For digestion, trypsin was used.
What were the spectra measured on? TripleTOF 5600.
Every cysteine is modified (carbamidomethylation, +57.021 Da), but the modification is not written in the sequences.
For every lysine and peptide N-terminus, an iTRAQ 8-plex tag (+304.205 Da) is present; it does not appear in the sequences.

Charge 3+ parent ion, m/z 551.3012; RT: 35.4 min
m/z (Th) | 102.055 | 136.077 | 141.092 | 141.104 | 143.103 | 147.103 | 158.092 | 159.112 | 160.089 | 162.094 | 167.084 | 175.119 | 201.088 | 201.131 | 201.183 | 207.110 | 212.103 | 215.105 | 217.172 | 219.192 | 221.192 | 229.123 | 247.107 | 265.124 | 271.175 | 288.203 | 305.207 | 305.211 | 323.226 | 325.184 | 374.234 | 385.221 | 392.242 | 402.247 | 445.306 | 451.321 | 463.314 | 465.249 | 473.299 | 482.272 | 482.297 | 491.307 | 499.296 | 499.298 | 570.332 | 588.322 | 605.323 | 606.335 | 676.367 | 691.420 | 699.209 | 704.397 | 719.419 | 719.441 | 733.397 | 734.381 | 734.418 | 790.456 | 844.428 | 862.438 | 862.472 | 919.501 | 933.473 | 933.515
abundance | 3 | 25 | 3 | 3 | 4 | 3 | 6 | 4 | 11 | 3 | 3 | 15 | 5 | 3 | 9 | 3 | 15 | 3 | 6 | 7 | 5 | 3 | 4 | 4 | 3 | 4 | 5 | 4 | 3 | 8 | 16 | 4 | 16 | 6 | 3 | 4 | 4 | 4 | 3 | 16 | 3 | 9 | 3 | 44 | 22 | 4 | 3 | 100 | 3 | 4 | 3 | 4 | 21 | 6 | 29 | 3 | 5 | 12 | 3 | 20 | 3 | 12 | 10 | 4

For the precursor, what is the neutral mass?
1650.882 Da, obtained as 3 × (m/z − 1.00728).

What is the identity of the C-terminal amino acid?
Arginine (R)

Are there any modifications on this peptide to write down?
No, nothing to report.

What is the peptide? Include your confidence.
SVDLAEYAPNLR
How sure: 99%

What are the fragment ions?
{"y1 +R": 175.119, "y2 +L": 288.203, "y3 +N": 402.247, "y4 +P": 499.298, "y5 +A": 570.332, "y6 +Y": 733.397, "y7 +E": 862.438, "y8 +A": 933.473, "b1 +S": 392.242, "b2 +V": 491.307, "b3 +D": 606.335, "b4 +L": 719.419, "b5 +A": 790.456, "b6 +E": 919.501, "y1-NH3": 158.092, "y2-NH3": 271.175, "y3-NH3": 385.221, "y4-NH3": 482.272, "y7-H2O": 844.428, "b2-H2O": 473.299, "b3-H2O": 588.322, "a2": 463.314, "int. PN": 212.103, "int. PNL": 325.184, "immonium E": 102.055, "immonium Y": 136.077, "tag ion": 305.211}